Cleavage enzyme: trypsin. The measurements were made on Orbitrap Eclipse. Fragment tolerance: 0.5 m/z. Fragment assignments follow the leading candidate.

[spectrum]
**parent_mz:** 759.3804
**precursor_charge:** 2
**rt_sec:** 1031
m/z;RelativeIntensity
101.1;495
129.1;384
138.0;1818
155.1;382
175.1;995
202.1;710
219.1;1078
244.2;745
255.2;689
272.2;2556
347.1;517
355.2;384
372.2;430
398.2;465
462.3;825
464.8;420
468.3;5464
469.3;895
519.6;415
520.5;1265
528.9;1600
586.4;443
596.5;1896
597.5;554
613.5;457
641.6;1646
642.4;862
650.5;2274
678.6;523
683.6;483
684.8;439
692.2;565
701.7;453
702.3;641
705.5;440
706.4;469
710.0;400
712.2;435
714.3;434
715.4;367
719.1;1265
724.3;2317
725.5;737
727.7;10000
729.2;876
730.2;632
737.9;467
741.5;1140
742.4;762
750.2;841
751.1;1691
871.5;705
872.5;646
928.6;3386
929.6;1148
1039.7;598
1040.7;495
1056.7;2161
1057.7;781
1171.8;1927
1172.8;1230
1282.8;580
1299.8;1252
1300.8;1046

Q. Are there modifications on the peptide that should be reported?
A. Yes. To report: oxidation on M2.

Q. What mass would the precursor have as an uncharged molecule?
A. The neutral mass is 1516.746 Da, from (m/z − 1.00728) × 2.

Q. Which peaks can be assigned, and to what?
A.
175.1 y1+
272.2 y2+
468.3 y4+
596.5 y5+
871.5 y7+
928.6 y8+
464.8 y8++
1056.7 y9+
528.9 y9++
1171.8 y10+
586.4 y10++
1299.8 y11+
650.5 y11++
219.1 b2+
347.1 b3+
462.3 b4+
255.2 y2-NH3+
1039.7 y9-NH3+
641.6 y11-H2O++
202.1 b2-NH3+
724.3 y6+ or y12++
750.2 prec-H2O++
469.3 y4+ isotope
597.5 y5+ isotope
929.6 y8+ isotope
1040.7 y9-NH3+ isotope
1057.7 y9+ isotope
1172.8 y10+ isotope
1300.8 y11+ isotope

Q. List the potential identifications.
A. AM(ox)QDQGFQKPVPR 99%

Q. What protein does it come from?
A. Uncharacterized protein (TGME49_228770, S8F1K1), residues 93 to 105.

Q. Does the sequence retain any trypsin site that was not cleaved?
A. None were missed.

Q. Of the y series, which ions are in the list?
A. y1, y2, y4, y5, y7, y8, y9, y10 and y11.